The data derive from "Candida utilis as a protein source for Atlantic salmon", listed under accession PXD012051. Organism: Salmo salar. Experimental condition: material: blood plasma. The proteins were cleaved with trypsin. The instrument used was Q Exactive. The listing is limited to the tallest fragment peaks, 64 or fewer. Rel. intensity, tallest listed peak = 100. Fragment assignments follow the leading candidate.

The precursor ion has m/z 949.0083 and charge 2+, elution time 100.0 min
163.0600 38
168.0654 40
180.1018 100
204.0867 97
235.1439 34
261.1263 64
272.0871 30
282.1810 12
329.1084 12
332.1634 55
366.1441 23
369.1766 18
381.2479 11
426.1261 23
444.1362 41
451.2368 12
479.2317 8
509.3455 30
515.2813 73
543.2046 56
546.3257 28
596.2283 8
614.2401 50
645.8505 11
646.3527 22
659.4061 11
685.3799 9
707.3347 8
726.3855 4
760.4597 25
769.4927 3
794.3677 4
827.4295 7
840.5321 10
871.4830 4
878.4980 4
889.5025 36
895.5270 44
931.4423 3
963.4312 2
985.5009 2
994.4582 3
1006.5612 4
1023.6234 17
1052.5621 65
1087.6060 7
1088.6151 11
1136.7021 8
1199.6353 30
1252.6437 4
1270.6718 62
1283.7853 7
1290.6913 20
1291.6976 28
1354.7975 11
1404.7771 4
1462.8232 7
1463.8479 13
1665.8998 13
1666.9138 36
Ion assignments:
y5	515.2813
y7 +AV	685.3799
y9 +PL	895.5270
y10 +K	1023.6234
y11 +I	1136.7021
y12 +F	1283.7853
y13 +A	1354.7975
b3 +[+27.9949]-DGA	272.0871
b4 +G	329.1084
b5 +D	444.1362
b6 +V	543.2046
b7 +A	614.2401
y9-17	878.4980
b5-18	426.1261
b7-18	596.2283
internal PLA	282.1810
internal PAAE	369.1766
internal PLAV	381.2479
Proposed sequence: [+27.9949]-DGAGDVAFIKPLAVPAAEK
Assignment confidence: strong
Close rivals: none close
Modified residues: formylation on the N-terminus | Monoisotopic mass: 1895.9993 Da | Matched intensity: 30% | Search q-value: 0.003 | Observed mass: 1896.002 Da | Residues the ladder does not order: D1-A3, P11-L12, A13-V14, P15-K19